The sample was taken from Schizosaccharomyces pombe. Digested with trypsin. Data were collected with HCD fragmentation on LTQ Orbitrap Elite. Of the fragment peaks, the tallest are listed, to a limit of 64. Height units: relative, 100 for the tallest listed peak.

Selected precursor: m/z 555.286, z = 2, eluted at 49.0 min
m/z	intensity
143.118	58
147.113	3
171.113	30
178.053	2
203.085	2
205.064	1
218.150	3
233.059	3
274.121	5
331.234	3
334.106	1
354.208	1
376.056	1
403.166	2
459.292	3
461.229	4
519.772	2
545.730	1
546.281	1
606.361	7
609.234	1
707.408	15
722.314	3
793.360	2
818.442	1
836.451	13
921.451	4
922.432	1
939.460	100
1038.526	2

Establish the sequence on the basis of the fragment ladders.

The 2+ precursor at m/z 555.286 corresponds to a neutral mass of 1108.557 Da.

y ladder from the C-terminus, baseline water + proton = 19.018:
y1 147.113: +128.095 = K
y2 218.150: +71.037 = A
y3 331.234: +113.084 = L/I
y4 459.292: +128.058 = Q
y5 606.361: +147.069 = F
y6 707.408: +101.047 = T
y7 836.451: +129.043 = E
y8 939.460: +103.009 = C
y9 1038.526: +99.066 = V
Subtracting the last y ion from MH+: 71.04 = A

b series from the N-terminal end, starting value H+ (1.007):
b2 171.113: +170.106 = a gap that may be A + V, or G + L/I (this step gives no order)
b3 274.121: +103.008 = C
b4 403.166: +129.045 = E

The sequence assigned to this spectrum is AVCETFQLAK, and its computed mass is 1108.559 Da. The mass differences alone cannot distinguish L from I.

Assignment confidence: 99%
Peaks accounted for: 939.46 y8, 143.12 a2, 171.11 b2, 707.41 y6, 836.45 y7, 606.36 y5, 274.12 b3, 921.45 y8-H2O, 461.23 y8-H2O²⁺, 218.15 y2, 233.06 int. CE, 459.29 y4, 147.11 y1, 331.23 y3, 203.09 int. VC, 1038.53 y9, 519.77 y9²⁺, 403.17 b4, 546.28 p-H2O²⁺, 334.11 int. CET, 818.44 y7-H2O, 922.43 y8-NH3, 205.06 int. CE-CO, 354.21 y6²⁺